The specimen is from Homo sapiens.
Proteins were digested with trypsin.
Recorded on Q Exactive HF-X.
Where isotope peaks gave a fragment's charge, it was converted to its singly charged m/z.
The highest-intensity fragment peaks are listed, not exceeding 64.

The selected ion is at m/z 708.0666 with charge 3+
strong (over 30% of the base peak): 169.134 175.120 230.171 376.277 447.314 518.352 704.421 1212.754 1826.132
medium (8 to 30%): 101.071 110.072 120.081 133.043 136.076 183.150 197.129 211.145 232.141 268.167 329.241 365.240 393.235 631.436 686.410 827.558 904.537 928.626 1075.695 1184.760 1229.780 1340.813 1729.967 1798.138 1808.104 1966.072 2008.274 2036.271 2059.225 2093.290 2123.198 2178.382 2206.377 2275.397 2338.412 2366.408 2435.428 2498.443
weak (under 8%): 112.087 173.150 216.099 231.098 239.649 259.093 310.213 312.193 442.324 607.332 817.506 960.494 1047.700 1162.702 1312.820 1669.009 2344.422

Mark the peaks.
175.120 is y(1); 239.649 is y(3)++; 607.332 is y(4); 1729.967 is y(14); 393.235 is b(1); 704.421 is b(4); 817.506 is b(5); 904.537 is b(6); 960.494 is y(7)-NH3; 686.410 is b(4)-H2O; 365.240 is a(1); 101.071 is imm(Q); 112.087 is imm(R-NH3); 120.081 is imm(F); 136.076 is imm(Y); 230.171 is tag ion

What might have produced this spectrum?
[TMT6plex]-YPLTISQLQIEEFRR - near certain

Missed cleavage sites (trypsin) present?
The peptide has 1, after R14.

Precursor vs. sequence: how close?
Theoretical m/z = 708.0668, thus error = -0.3 ppm.

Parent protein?
Carbonic anhydrase-related protein (CA8, P35219), residues 238 to 252.

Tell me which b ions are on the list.
b1, b4, b5 and b6.